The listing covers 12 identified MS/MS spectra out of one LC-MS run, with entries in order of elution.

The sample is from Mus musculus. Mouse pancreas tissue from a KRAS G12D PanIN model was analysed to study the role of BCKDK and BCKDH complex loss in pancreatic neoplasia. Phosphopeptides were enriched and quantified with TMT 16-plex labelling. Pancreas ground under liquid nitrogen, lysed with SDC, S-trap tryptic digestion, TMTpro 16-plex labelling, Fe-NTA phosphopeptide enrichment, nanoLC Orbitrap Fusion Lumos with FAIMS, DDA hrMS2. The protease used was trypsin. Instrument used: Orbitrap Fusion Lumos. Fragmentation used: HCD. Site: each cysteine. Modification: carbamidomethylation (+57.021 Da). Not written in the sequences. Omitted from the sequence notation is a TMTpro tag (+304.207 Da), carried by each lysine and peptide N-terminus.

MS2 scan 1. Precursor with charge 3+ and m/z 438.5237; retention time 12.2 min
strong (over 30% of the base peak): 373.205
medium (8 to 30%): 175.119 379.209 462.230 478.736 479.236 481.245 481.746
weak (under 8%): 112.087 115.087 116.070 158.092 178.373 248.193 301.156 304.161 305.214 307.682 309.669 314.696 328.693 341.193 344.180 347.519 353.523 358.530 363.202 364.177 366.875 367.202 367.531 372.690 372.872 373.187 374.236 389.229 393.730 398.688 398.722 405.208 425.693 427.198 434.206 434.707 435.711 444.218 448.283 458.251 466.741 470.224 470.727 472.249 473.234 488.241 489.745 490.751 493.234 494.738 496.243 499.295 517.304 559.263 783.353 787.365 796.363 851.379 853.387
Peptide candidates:
* S(ph)GS(ph)RGTER: 90%
What each peak is: imm. R-NH3 (112.087) | y1-NH3 (158.092) | y1 (175.119) | y5-NH3++ (301.156) | y2 (304.161) | cleaved tag (305.214) | y5++ (309.669) | y6-H3PO4++ (344.180) | y7-H3PO4++ (372.690) | y3 (405.208) | a1 (444.218) | y4 (462.230)

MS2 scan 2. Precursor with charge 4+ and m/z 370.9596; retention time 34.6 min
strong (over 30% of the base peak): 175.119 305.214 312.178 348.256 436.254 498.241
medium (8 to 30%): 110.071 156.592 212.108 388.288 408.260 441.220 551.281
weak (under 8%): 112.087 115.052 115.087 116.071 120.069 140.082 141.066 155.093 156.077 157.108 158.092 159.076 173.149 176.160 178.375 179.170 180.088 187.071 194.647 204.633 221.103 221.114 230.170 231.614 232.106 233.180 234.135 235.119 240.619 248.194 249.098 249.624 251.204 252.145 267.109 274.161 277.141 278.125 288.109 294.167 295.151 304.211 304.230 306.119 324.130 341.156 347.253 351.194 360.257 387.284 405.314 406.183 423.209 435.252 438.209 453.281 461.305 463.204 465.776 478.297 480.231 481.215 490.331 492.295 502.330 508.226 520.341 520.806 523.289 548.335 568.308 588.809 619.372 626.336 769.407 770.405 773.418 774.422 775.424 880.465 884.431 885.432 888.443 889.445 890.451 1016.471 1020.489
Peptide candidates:
* MDKGEHR: 99%
What each peak is: imm. H (110.071) | imm. R-NH3 (112.087) | y2++ (156.592) | y1-H2O (157.108) | y1-NH3 (158.092) | int. GE-CO (159.076) | y1 (175.119) | int. GE (187.071) | y3-H2O++ (212.108) | y3++ (221.114) | y4-H2O++ (240.619) | int. EH-H2O (249.098) | y4++ (249.624) | int. EH (267.109) | y2-H2O (294.167) | y2-NH3 (295.151) | cleaved tag (305.214) | int. GEH-H2O (306.119) | y2 (312.178) | int. GEH (324.130) | a1 (408.260) | y3-H2O (423.209) | b1 (436.254) | y3 (441.220) | y5++ (465.776) | y4-H2O (480.231) | y4-NH3 (481.215) | int. KG (490.331) | b3++ (492.295) | y4 (498.241) | int. DK-CO (520.341) | b4++ (520.806) | y6++ (523.289) | int. DK (548.335) | b2 (551.281) | int. KGE (619.372)

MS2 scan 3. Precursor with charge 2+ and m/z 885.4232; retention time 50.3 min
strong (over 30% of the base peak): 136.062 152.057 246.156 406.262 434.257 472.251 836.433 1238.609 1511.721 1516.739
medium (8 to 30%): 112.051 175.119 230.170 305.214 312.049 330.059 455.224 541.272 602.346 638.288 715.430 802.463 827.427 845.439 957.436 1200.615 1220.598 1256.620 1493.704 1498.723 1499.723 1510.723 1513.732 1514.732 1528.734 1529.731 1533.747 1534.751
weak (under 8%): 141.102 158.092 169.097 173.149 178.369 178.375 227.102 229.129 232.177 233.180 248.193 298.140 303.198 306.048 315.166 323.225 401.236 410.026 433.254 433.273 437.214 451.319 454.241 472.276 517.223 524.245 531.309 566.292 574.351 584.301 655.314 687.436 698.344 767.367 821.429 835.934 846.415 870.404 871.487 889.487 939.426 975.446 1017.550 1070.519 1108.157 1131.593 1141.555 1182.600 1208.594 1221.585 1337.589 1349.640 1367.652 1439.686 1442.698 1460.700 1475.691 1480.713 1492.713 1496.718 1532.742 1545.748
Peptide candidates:
* EPAISSQNS(ph)PEAR: 99%
What each peak is: int. PA-CO (141.102) | y1-NH3 (158.092) | int. PA (169.097) | y1 (175.119) | int. PE (227.102) | y2-NH3 (229.129) | y2 (246.156) | int. PEA (298.140) | cleaved tag (305.214) | a1 (406.262) | b1 (434.257) | y4-H2O (454.241) | y4-NH3 (455.224) | y4 (472.251) | b2 (531.309) | y5-H3PO4 (541.272) | a3 (574.351) | int. PAISSQ (584.301) | b3 (602.346) | y6-H3PO4 (655.314) | a4 (687.436) | b4 (715.430) | b5 (802.463) | parent-H3PO4++ (836.433) | y8-H3PO4 (870.404) | b6-H2O (871.487) | b6 (889.487) | y9-H3PO4 (957.436) | b7 (1017.550) | y10-H3PO4 (1070.519) | b8 (1131.593) | y11-H3PO4 (1141.555) | b9-H3PO4 (1200.615) | y12-H3PO4 (1238.609)

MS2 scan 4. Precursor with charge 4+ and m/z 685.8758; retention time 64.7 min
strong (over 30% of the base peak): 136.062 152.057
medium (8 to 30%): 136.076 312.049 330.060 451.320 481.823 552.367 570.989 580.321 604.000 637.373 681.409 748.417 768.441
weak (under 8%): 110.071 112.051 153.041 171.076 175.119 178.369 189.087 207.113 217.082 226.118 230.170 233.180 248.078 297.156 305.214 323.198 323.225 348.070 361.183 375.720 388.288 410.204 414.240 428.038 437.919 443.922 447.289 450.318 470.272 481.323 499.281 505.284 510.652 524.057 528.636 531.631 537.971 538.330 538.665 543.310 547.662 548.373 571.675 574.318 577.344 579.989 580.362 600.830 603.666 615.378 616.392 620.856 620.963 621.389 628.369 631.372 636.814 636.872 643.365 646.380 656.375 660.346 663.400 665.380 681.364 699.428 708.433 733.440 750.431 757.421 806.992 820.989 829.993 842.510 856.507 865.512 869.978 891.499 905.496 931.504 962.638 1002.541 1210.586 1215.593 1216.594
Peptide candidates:
* RKS(ph)PTAPSPQAYSETK: 98%
What each peak is: imm. Y (136.076) | int. PQA (297.156) | cleaved tag (305.214) | y4-H2O++ (375.720) | int. PSPQ (410.204) | b6+++ (443.922) | y1 (451.320) | b3-H3PO4++ (481.823) | b8+++ (505.284) | y2 (552.367) | b10+++ (580.321) | b11+++ (604.000) | b6-H3PO4++ (616.392) | b5-H2O++ (620.856) | b6-H2O++ (656.375) | y3-H2O (663.400) | b6++ (665.380) | y3 (681.409) | b8-H3PO4++ (708.433) | b8-H2O++ (748.417) | y4-H2O (750.431) | b8++ (757.421) | y4 (768.441) | b10-H3PO4++ (820.989) | b11-H3PO4++ (856.507) | b10++ (869.978) | b11++ (905.496) | y5 (931.504) | b3-H3PO4 (962.638) | y6 (1002.541)

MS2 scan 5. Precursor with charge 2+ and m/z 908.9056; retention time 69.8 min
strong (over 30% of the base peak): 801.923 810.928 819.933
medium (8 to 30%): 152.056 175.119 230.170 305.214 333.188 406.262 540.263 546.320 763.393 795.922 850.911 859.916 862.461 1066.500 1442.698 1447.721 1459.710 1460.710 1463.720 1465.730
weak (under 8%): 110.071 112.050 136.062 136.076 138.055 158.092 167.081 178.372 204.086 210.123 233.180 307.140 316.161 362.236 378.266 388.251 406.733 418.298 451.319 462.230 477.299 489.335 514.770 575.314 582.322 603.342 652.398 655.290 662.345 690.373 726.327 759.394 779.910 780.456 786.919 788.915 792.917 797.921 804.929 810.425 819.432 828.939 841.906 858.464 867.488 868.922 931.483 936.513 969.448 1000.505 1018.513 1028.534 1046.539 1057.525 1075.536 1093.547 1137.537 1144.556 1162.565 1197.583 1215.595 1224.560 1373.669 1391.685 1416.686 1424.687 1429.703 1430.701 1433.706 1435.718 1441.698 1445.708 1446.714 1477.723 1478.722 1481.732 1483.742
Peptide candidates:
* TAS(ph)GSS(ph)VTSLEGTR: 98%
What each peak is: y1-NH3 (158.092) | y1 (175.119) | cleaved tag (305.214) | y3-NH3 (316.161) | y3 (333.188) | a1 (378.266) | b1 (406.262) | y4 (462.230) | b2 (477.299) | b3-H3PO4 (546.320) | y5 (575.314) | b4-H3PO4 (603.342) | y6 (662.345) | b5-H3PO4 (690.373) | y7 (763.393) | parent-H3PO4++ (859.916) | y8 (862.461) | y9-H3PO4 (931.483) | y10-H3PO4 (1018.513) | y11-H3PO4 (1075.536)

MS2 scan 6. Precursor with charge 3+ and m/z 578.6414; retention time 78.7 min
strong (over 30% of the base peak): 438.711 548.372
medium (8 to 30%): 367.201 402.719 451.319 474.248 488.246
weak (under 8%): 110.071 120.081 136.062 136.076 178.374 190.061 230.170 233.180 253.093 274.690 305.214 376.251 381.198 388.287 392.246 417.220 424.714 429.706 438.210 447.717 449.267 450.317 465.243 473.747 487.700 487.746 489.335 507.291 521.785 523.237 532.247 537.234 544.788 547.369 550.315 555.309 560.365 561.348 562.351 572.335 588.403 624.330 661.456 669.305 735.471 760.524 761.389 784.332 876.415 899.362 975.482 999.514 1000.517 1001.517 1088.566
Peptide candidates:
* SYS(ph)HDVLPK: 99%
What each peak is: imm. H (110.071) | imm. Y (136.076) | int. HD (253.093) | y2++ (274.690) | cleaved tag (305.214) | b4-H3PO4++ (381.198) | b1 (392.246) | b5-H3PO4++ (438.711) | y1 (451.319) | int. HDVL (465.243) | b5++ (487.700) | b6-H3PO4++ (488.246) | b6++ (537.234) | b7-H3PO4++ (544.788) | y2 (548.372) | b2 (555.309) | b3-H3PO4 (624.330) | y3 (661.456) | y4 (760.524) | b4-H3PO4 (761.389) | b5-H3PO4 (876.415) | b6-H3PO4 (975.482) | b7-H3PO4 (1088.566)

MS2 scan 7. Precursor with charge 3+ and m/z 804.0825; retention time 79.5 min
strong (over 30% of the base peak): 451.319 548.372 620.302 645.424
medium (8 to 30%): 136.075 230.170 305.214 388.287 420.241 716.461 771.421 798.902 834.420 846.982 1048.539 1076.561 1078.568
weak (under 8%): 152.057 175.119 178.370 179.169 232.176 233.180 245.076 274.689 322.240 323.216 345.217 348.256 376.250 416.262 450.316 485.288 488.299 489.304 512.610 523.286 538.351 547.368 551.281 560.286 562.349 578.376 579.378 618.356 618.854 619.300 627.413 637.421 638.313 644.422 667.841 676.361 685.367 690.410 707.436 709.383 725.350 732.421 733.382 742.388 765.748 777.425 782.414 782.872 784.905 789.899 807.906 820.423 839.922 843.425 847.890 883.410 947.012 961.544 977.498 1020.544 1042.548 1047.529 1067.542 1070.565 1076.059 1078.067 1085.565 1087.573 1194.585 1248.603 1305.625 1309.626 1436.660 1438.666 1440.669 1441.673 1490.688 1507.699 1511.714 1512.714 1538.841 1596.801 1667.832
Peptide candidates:
* DMS(ph)PSKDNMAPPK: 95%
What each peak is: y2++ (274.689) | cleaved tag (305.214) | y3++ (323.216) | b1 (420.241) | y1 (451.319) | a2 (523.286) | y2 (548.372) | b2 (551.281) | b3-H3PO4 (620.302) | y3-H2O (627.413) | y3 (645.424) | b6++ (667.841) | b7-H3PO4++ (676.361) | y4 (716.461) | b7++ (725.350) | int. PSKD (732.421) | b8-H3PO4++ (733.382) | parent-H3PO4+++ (771.421) | b9-H3PO4++ (798.902) | b10-H3PO4++ (834.420) | y10++ (846.982) | b9++ (847.890) | b10++ (883.410) | y12-H3PO4++ (947.012) | y6 (961.544) | int. PSKDNM (977.498) | y7 (1076.561) | b9-H3PO4 (1596.801) | b10-H3PO4 (1667.832)

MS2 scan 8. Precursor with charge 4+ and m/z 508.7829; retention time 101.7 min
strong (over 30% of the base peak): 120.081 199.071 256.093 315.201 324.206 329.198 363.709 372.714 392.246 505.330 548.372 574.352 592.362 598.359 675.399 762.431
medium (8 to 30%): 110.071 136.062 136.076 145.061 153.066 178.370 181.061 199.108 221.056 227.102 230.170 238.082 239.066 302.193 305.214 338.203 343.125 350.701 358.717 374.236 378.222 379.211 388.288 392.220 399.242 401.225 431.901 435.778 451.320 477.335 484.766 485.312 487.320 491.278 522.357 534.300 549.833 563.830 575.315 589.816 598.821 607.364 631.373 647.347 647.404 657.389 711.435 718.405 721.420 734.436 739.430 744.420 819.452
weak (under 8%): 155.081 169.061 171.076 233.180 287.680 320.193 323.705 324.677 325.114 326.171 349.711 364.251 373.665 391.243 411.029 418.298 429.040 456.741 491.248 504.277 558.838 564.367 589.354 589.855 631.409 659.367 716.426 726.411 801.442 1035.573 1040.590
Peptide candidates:
* SISFPEVPRS(ph)PK: 99%
What each peak is: imm. F (120.081) | cleaved tag (305.214) | int. PEV (326.171) | a1 (364.251) | b1 (392.246) | y8+++ (431.901) | y5-H3PO4++ (435.778) | y1 (451.320) | a2 (477.335) | y5++ (484.766) | y6-H3PO4++ (485.312) | b2-H2O (487.320) | parent-H2O++++ (504.277) | b2 (505.330) | y6++ (534.300) | y2 (548.372) | y7-H3PO4++ (549.833) | a3 (564.367) | b3-H2O (574.352) | y7-H2O++ (589.816) | b3 (592.362) | y8-H3PO4++ (598.359) | y7++ (598.821) | y8++ (647.347) | a4 (711.435) | b4-H2O (721.420) | b4 (739.430)

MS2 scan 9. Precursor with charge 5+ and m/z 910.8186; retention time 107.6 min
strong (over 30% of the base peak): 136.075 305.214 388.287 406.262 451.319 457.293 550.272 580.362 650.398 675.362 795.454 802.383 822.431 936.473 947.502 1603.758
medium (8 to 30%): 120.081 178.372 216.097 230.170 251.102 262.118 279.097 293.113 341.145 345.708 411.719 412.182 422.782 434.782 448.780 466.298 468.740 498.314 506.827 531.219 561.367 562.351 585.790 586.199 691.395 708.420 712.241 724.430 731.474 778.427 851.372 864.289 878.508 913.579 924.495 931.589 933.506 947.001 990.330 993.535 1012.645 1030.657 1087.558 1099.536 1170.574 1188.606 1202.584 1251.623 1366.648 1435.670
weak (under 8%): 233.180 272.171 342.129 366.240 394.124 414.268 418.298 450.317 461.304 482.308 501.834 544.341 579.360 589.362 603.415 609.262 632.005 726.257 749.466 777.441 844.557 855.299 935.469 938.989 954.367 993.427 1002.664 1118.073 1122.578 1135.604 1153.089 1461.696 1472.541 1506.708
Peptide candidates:
* TPGDFNYAYQKPENAAGS(ph)PDEEDYDYESQEK: 95%
What each peak is: imm. F (120.081) | imm. Y (136.075) | int. SQ (216.097) | int. DY-CO (251.102) | int. FN (262.118) | int. DY (279.097) | int. YE (293.113) | cleaved tag (305.214) | int. PEN (341.145) | int. PDE (342.129) | y3-H2O++ (345.708) | int. DYD (394.124) | b1 (406.262) | int. PENA (412.182) | y1 (451.319) | int. PGDFN (531.219) | int. QK (561.367) | y2-H2O (562.351) | y2 (580.362) | int. PDEED (586.199) | b4 (675.362) | y3-NH3 (691.395) | y3 (708.420) | int. YQK (724.430) | y4-H2O (777.441) | y4-NH3 (778.427) | y4 (795.454) | b5 (822.431) | y5 (924.495) | b6 (936.473) | b11-NH3++ (938.989) | b11++ (947.502) | y6 (1087.558) | b7 (1099.536) | b15++ (1153.089) | b8 (1170.574) | b16++ (1188.606) | y7 (1202.584) | b18-H3PO4++ (1251.623) | b10 (1461.696)

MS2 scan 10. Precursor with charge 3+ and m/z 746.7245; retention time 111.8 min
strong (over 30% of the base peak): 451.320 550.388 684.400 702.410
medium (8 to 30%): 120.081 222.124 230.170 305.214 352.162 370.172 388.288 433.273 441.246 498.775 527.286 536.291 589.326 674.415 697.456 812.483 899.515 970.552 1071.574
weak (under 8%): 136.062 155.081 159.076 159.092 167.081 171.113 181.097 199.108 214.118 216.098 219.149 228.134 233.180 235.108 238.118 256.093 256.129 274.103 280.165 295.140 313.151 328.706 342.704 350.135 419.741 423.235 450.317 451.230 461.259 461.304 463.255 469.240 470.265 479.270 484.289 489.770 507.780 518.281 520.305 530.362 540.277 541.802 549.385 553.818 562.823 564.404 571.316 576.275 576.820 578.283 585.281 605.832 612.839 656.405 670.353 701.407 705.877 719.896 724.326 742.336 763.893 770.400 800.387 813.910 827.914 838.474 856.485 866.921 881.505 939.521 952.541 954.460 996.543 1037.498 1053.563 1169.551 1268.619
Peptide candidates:
* QSS(ph)LPGTGGVASDFVK: 98%
What each peak is: imm. F (120.081) | int. PG (155.081) | int. GT (159.076) | int. VA (171.113) | int. GGV (214.118) | int. GTG (216.098) | int. GVA (228.134) | int. PGT-H2O (238.118) | int. ASD-H2O (256.093) | int. PGT (256.129) | int. ASD (274.103) | cleaved tag (305.214) | int. PGTG (313.151) | int. SDF (350.135) | int. PGTGG (370.172) | b1 (433.273) | y1 (451.320) | int. PGTGGV (469.240) | b2 (520.305) | y2 (550.388) | b3-H3PO4 (589.326) | y3 (697.456) | b4-H3PO4 (702.410) | y12++ (719.896) | b4 (800.387) | y4 (812.483) | b6-H3PO4 (856.485) | y5-H2O (881.505) | y5 (899.515) | y6-H2O (952.541) | b6 (954.460) | y6 (970.552) | b7-H2O (1037.498) | b9-H3PO4 (1071.574) | b9 (1169.551) | b10 (1268.619)

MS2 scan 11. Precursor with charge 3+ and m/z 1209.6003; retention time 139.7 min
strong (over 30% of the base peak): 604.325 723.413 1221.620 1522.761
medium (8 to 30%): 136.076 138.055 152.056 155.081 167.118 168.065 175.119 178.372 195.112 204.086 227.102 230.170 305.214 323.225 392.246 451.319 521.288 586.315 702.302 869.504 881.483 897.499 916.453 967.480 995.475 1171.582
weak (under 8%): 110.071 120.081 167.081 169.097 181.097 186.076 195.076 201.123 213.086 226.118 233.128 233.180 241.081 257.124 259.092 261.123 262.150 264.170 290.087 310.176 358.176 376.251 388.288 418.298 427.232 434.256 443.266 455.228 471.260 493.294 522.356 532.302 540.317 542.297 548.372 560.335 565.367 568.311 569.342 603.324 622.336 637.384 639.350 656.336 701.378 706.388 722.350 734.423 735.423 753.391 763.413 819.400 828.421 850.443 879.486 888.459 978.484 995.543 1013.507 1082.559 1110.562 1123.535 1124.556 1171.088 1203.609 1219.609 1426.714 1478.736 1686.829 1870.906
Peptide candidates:
* SET(ph)PPVPPPPPYLANYPGFPENGTPGPPISR: 99%
What each peak is: imm. F (120.081) | imm. Y (136.076) | int. PG (155.081) | int. PP-CO (167.118) | y1 (175.119) | int. PP (195.112) | int. IS (201.123) | int. PE (227.102) | int. PY-CO (233.128) | int. PY (261.123) | y2 (262.150) | cleaved tag (305.214) | int. PPY (358.176) | b1 (392.246) | int. PPPY (455.228) | int. PPYL (471.260) | a2 (493.294) | b2 (521.288) | int. PPYLA (542.297) | int. PPPYL (568.311) | y5 (569.342) | b3-H3PO4 (604.325) | int. PPPYLA (639.350) | int. PPYLAN (656.336) | b4-H3PO4 (701.378) | b3 (702.302) | y7-NH3 (706.388) | int. PYLANY (722.350) | y7 (723.413) | y9 (881.483) | b6-H3PO4 (897.499) | a6 (967.480) | b6 (995.475) | y22++ (1171.088) | y22++ isotope (1171.582) | y23++ (1219.609) | y12 (1221.620) | y15 (1522.761) | y18 (1870.906)

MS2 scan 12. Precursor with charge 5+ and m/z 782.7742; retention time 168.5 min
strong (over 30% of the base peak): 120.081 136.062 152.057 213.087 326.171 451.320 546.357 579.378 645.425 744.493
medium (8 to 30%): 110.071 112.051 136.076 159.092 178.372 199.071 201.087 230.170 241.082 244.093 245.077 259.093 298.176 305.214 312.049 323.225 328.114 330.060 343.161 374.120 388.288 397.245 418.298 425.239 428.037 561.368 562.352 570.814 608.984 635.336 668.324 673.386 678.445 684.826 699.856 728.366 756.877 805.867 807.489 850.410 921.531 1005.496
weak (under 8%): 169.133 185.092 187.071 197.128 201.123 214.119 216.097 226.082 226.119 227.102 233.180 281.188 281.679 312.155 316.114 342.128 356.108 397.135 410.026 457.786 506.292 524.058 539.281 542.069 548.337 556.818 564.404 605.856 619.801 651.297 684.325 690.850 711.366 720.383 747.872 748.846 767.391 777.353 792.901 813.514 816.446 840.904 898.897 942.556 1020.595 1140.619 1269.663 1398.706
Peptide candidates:
* LQVVS(ph)ES(ph)EEEGGADEEEALVPDIVNEVQK: 90%
What each peak is: int. EGG-H2O (226.082) | int. EGG (244.093) | y2-NH3++ (281.679) | cleaved tag (305.214) | int. VPD (312.155) | int. EEG (316.114) | int. PDI (326.171) | int. VNE (343.161) | int. DEE-H2O (356.108) | int. DEE (374.120) | b1 (418.298) | int. LVPD (425.239) | y1 (451.320) | int. PDIVN (539.281) | b2 (546.357) | y2-H2O (561.368) | y2-NH3 (562.352) | y2 (579.378) | b3 (645.425) | int. PDIVNE (668.324) | y9++ (673.386) | y3 (678.445) | b4 (744.493) | y4 (807.489) | b5-H3PO4 (813.514) | y5 (921.531) | b6-H3PO4 (942.556) | y6 (1020.595)